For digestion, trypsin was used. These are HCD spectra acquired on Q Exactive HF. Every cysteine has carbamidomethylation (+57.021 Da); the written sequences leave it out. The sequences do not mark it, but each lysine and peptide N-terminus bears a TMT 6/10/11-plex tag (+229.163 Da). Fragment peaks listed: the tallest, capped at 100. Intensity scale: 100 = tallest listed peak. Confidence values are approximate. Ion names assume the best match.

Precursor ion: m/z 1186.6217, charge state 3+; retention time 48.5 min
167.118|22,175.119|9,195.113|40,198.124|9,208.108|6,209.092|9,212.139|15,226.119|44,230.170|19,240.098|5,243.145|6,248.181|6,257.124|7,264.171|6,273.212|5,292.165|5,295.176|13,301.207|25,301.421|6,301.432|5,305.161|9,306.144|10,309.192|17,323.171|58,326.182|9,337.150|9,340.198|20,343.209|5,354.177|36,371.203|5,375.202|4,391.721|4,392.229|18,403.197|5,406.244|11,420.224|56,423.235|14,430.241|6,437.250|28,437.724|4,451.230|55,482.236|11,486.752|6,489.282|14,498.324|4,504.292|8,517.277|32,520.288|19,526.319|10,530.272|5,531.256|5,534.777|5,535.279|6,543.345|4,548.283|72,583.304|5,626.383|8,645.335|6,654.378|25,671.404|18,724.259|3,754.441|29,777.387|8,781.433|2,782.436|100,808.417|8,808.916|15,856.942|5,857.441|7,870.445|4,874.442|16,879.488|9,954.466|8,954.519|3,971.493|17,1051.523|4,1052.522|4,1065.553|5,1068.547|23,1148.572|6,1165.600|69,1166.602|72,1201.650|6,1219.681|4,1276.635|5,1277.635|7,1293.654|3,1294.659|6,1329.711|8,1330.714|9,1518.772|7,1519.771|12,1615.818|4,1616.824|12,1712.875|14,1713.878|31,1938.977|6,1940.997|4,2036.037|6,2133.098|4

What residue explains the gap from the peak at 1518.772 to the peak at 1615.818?
The match is proline (P): gap 97.046, residue mass 97.053.

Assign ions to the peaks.
y1 = 175.119 | cleaved tag = 230.170 | a1 = 273.212 | internal PPP = 292.165 | b1 = 301.207 | internal QPP = 323.171 | y3-NH3 = 326.182 | y3 = 343.209 | internal PQQ = 354.177 | internal QPPP = 420.224 | y4 = 430.241 | y8^2+ = 437.724 | internal QQPP = 451.230 | internal PQQQ = 482.236 | a3 = 498.324 | internal PPPPQ = 517.277 | b3 = 526.319 | y10^2+ = 534.777 | y10^2+ isotope = 535.279 | internal PPPQQ = 548.283 | y11^2+ = 583.304 | a4 = 626.383 | internal PPPQQP = 645.335 | b4 = 654.378 | a5 = 754.441 | y7 = 777.387 | b5 = 782.436 | y15^2+ = 808.417 | y15^2+ isotope = 808.916 | y16^2+ = 856.942 | y16^2+ isotope = 857.441 | y8 = 874.442 | b6 = 879.488 | y9-NH3 = 954.466 | y9 = 971.493 | y10-NH3 = 1051.523 | y10-NH3 isotope = 1052.522 | y10 = 1068.547 | y11-NH3 = 1148.572 | y11 = 1165.600 | y11 isotope = 1166.602 | b9 = 1201.650 | y12-NH3 = 1276.635 | y12 = 1293.654 | b10 = 1329.711 | b10 isotope = 1330.714 | y14 = 1518.772 | y14 isotope = 1519.771 | y15 = 1615.818 | y16 = 1712.875

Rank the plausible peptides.
1. APQQQPPPQQPPPPQPPPQQPPPPPSYSPAR, 98%

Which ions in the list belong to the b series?
b1, b3, b4, b5, b6, b9 and b10.

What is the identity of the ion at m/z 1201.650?
The identity of the m/z 1201.650 peak is b9: the first 9 residues (APQQQPPPQ), charge 1+.

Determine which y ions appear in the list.
y1, y3, y4, y7, y8, y9, y10, y11, y12, y14, y15 and y16.

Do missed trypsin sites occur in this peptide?
Zero.